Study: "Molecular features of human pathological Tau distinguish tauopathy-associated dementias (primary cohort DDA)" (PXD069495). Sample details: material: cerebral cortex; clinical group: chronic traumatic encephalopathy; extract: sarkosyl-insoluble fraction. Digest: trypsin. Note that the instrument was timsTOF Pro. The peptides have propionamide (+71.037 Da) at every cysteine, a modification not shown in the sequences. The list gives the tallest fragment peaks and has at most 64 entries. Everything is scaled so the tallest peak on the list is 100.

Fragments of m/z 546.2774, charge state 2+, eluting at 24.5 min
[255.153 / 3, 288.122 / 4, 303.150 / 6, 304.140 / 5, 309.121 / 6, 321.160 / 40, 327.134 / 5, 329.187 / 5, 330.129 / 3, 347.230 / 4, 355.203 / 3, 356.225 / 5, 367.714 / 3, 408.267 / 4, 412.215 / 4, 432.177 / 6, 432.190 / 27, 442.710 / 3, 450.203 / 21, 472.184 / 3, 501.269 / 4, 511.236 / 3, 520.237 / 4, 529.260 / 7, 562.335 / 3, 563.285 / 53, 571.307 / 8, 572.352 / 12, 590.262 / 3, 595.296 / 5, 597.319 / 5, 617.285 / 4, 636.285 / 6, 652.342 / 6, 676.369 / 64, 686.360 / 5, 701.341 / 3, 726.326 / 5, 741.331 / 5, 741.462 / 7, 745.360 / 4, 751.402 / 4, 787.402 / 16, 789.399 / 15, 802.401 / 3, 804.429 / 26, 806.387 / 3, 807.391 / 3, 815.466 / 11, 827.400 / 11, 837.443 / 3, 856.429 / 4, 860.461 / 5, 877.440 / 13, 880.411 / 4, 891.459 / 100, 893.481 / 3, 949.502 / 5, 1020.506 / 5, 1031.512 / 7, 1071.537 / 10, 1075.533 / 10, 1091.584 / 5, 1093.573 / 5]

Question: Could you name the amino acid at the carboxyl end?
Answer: It is lysine (K).

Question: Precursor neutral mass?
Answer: It comes to 1090.540 Da, via (m/z − 1.00728) × 2.

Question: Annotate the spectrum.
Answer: 288.122: b3, 303.150: y2-H2O, 321.160: y2, 432.190: y3-H2O, 450.203: y3, 501.269: a5, 529.260: b5, 563.285: y4, 676.369: y5, 787.402: y6-NH3, 804.429: y6, 891.459: y7, 1020.506: y8

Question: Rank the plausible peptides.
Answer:
- AESQLLECK	confident

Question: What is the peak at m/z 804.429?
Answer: The ion y6 accounts for m/z 804.429: the last 6 residues (QLLECK), charge 1+.

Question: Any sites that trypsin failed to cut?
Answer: None.

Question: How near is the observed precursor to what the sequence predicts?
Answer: The theoretical value, m/z 546.2737, yields a relative error of +6.8 ppm.